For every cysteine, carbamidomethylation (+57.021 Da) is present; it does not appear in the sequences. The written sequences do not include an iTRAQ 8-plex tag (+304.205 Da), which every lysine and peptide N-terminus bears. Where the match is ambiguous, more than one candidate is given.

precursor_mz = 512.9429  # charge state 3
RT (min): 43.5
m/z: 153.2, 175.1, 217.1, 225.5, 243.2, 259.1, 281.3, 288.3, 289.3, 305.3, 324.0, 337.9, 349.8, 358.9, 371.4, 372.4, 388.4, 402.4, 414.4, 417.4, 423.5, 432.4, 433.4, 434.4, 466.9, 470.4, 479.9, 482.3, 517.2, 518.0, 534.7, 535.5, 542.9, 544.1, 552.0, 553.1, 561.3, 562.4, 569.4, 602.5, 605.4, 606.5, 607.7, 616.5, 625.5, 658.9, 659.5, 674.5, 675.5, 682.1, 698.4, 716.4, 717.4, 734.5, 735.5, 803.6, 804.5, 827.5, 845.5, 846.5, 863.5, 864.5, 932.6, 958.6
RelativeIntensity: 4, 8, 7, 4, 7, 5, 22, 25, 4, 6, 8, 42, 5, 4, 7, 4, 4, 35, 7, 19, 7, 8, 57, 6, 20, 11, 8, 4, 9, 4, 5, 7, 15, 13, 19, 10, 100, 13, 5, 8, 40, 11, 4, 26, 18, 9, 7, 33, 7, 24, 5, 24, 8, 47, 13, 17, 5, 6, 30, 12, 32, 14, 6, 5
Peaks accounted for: 175.1 is y1+ +R; 288.3 is y2+ +I; 417.4 is y3+ +E; 605.4 is y5+ +TS; 734.5 is y6+ +E; 863.5 is y7+ +E; 432.4 is y7++; 433.4 is b1+ +Q; 281.3 is b2++ +Q; 674.5 is b3+ +L; 337.9 is b3++; 803.6 is b4+ +E; 402.4 is b4++; 932.6 is b5+ +E; 466.9 is b5++; 517.2 is b6++ +T; 625.5 is b8++ +SE; 682.1 is b9++ +I; 716.4 is y6-H2O+; 958.6 is y8-H2O+; 479.9 is y8-H2O++; 552.0 is b7-H2O++; 616.5 is b8-H2O++; 434.4 is b1+ isotope; 606.5 is y5+ isotope; 675.5 is b3+ isotope; 735.5 is y6+ isotope; 804.5 is b4+ isotope; 864.5 is y7+ isotope
Best match: QQLEETSEIR
Estimated confidence: 99%
Calculated monoisotopic mass: 1535.8098 Da; Precursor mass error: -1.9 ppm; Bond coverage: 9 of 9; Protein match: Microtubule-actin cross-linking factor 1 (Macf1, D3ZHV2); Location: 2659-2668; Measured neutral mass: 1535.807 Da; Order not fixed by the main ion series: none

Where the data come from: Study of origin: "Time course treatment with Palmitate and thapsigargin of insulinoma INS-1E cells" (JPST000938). Sample: Rattus rattus. Proteolysis was carried out with trypsin. These are CID spectra acquired on LTQ Orbitrap Velos. Fragments were measured at unit resolution, so match them within 0.5 m/z.